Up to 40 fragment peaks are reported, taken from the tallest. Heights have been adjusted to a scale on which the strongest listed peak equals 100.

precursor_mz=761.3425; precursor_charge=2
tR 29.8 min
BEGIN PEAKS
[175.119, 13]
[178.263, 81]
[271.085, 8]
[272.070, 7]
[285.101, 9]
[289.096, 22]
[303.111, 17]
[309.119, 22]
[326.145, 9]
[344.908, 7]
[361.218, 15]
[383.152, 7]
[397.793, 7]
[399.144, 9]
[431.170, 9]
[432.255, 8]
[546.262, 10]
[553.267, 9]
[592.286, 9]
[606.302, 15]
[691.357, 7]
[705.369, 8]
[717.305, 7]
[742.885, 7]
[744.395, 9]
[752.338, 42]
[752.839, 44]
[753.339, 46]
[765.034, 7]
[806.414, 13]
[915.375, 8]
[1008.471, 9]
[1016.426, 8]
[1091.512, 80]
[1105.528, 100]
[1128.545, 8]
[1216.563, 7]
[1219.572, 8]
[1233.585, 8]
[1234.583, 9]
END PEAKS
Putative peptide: QC(+57.02)QPSDTVC(+71.04)ASVR, probability 0.90
Monoisotopic mass: 1520.6712 Da | Precursor error: -0.5 ppm | Explained intensity: 54% | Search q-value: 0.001 | Neutral mass: 1520.670 Da | Order not shown by the fragments: Q1-C2, S5-D6, S11-V12
Explained peaks:
175.119  y1
271.085  b2-H2O
272.070  b2-NH3
289.096  b2
361.218  y3
399.144  b3-H2O
432.255  y4
553.267  y10++
606.302  y5
705.369  y6
752.338  precursor-H2O++
752.839  precursor-H2O++ isotope
753.339  precursor-H2O++ 2nd isotope
806.414  y7
1008.471  y9
1105.528  y10
1216.563  y11-NH3
1233.585  y11
1234.583  y11 isotope

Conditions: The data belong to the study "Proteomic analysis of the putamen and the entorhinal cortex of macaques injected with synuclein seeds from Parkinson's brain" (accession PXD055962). Peptides were produced with trypsin as the protease. Mass spectrometer: Orbitrap Fusion Lumos. Fragmentation method: HCD.